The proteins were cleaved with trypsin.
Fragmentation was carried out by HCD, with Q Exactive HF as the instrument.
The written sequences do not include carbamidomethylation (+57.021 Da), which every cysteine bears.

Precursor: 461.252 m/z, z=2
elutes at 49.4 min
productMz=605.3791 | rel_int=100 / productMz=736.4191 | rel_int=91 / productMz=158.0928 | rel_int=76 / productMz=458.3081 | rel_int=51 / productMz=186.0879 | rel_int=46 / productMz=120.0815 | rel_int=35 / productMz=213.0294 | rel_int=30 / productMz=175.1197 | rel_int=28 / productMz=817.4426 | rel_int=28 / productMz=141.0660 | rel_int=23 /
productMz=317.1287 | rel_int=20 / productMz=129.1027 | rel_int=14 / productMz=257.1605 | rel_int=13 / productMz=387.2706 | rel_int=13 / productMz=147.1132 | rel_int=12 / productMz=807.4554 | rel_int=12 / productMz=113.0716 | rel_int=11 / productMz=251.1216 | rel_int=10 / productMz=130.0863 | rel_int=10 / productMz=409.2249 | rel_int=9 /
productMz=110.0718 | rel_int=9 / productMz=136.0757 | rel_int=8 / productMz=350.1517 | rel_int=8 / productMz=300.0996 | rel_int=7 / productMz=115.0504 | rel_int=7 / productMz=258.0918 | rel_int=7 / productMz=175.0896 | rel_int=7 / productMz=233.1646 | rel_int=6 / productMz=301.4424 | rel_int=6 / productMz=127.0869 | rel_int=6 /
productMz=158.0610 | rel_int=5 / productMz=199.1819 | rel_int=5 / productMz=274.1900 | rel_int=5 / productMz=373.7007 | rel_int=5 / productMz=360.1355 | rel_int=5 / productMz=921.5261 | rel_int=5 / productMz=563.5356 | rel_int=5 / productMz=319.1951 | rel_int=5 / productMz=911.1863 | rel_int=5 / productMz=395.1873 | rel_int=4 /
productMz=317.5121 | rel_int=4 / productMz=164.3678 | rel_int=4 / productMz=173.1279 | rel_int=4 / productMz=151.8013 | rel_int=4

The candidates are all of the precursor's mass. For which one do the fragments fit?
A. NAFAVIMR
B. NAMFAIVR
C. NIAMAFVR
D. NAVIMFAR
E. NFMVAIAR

Answer: B

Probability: 0.99
Fragment assignments:
ion	m/z
imm F	120.08
a2	158.09
y1	175.12
b2	186.09
y2-17	257.16
y2	274.19
b3-17	300.10
b3	317.13
int(AMF)	350.15
y3	387.27
y4	458.31
y5	605.38
y6	736.42
y7	807.46